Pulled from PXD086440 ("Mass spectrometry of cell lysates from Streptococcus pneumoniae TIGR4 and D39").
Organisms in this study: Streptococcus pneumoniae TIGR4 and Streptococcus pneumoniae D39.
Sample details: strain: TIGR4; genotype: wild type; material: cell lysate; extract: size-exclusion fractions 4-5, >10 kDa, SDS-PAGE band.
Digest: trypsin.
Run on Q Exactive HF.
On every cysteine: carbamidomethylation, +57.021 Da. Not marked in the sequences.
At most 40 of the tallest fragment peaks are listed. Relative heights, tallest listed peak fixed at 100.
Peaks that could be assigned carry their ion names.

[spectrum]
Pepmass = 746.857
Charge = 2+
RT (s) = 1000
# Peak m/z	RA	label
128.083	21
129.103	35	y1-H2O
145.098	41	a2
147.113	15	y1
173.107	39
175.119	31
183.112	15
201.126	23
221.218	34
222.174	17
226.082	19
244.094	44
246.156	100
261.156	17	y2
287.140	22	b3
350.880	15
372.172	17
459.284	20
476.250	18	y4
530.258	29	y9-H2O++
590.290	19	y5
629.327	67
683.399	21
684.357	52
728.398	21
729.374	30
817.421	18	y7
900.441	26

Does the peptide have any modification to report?
Yes, the peptide carries oxidation on M6.

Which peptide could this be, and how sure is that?
TANEIM[Oxidation]LNNSQNK
Assignment confidence: 99%

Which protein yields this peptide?
Membrane protein, putative (SPD_1867, A0A0H2ZPN2, Streptococcus pneumoniae), residues 466 to 478.

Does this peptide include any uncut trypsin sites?
Missed cleavages: none.

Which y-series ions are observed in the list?
y1, y2, y4, y5 and y7.

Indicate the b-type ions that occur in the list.
b3.